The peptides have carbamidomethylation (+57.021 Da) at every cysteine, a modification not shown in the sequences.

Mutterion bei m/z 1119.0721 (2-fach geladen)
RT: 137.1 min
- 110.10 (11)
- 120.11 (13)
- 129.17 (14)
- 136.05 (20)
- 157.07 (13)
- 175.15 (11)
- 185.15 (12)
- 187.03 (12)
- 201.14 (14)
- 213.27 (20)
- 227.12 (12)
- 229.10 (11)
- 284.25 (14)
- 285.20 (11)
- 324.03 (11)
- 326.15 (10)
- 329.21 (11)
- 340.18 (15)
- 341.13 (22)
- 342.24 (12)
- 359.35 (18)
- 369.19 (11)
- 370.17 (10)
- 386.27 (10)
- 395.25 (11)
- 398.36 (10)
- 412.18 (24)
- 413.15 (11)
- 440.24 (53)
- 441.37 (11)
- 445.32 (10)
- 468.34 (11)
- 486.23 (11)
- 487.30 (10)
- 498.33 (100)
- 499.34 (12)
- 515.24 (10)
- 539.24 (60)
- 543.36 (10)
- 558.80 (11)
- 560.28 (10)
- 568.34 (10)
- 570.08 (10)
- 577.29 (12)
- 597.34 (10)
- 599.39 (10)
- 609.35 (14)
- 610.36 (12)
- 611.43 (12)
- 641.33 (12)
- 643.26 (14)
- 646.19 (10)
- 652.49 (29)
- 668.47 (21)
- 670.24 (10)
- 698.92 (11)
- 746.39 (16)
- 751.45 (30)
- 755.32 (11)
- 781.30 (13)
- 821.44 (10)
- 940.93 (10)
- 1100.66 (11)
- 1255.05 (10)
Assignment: [-17.0265]-QNDVVLVEEGATFAIGLPPER, probability 99%
Formula: C100H157N25O33
Monoisotopic mass: 2236.1376 Da
Mass error: -3.5 ppm
Matched intensity: 42%
Order not shown by the fragments: Q1-D3, E8-A11, T12-I15, P18-E20
Fragment ions:
- 110.10 (11) [?]
- 120.11 (13) [F immonium]
- 129.17 (14) [?]
- 136.05 (20) [?]
- 157.07 (13) [y(1)-H2O]
- 175.15 (11) [y(1)]
- 185.15 (12) [?]
- 187.03 (12) [?]
- 201.14 (14) [?]
- 213.27 (20) [?]
- 227.12 (12) [?]
- 229.10 (11) [?]
- 284.25 (14) [?]
- 285.20 (11) [?]
- 324.03 (11) [?]
- 326.15 (10) [?]
- 329.21 (11) [?]
- 340.18 (15) [?]
- 341.13 (22) [b(3)]
- 342.24 (12) [?]
- 359.35 (18) [?]
- 369.19 (11) [?]
- 370.17 (10) [?]
- 386.27 (10) [?]
- 395.25 (11) [?]
- 398.36 (10) [?]
- 412.18 (24) [a(4)]
- 413.15 (11) [?]
- 440.24 (53) [b(4)]
- 441.37 (11) [b(4) M+1]
- 445.32 (10) [?]
- 468.34 (11) [?]
- 486.23 (11) [?]
- 487.30 (10) [?]
- 498.33 (100) [y(4)]
- 499.34 (12) [y(4) M+1]
- 515.24 (10) [?]
- 539.24 (60) [b(5)]
- 543.36 (10) [?]
- 558.80 (11) [?]
- 560.28 (10) [?]
- 568.34 (10) [?]
- 570.08 (10) [?]
- 577.29 (12) [?]
- 597.34 (10) [?]
- 599.39 (10) [?]
- 609.35 (14) [?]
- 610.36 (12) [?]
- 611.43 (12) [y(5)]
- 641.33 (12) [?]
- 643.26 (14) [?]
- 646.19 (10) [?]
- 652.49 (29) [b(6)]
- 668.47 (21) [y(6)]
- 670.24 (10) [?]
- 698.92 (11) [?]
- 746.39 (16) [?]
- 751.45 (30) [b(7)]
- 755.32 (11) [?]
- 781.30 (13) [?]
- 821.44 (10) [?]
- 940.93 (10) [?]
- 1100.66 (11) [y(10)]
- 1255.05 (10) [?]

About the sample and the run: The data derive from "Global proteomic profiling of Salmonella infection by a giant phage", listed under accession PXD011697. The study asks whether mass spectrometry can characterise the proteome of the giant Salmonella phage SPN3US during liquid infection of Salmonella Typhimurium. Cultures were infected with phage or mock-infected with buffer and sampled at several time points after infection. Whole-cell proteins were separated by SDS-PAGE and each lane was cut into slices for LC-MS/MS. Conditions of this sample: organism: Salmonella enterica serovar Typhimurium; material: cells; medium: M9CA medium with glucose. Proteolysis: trypsin. The spectra were recorded on Orbitrap Fusion Lumos. Expect fragment mass errors of up to 0.5 m/z.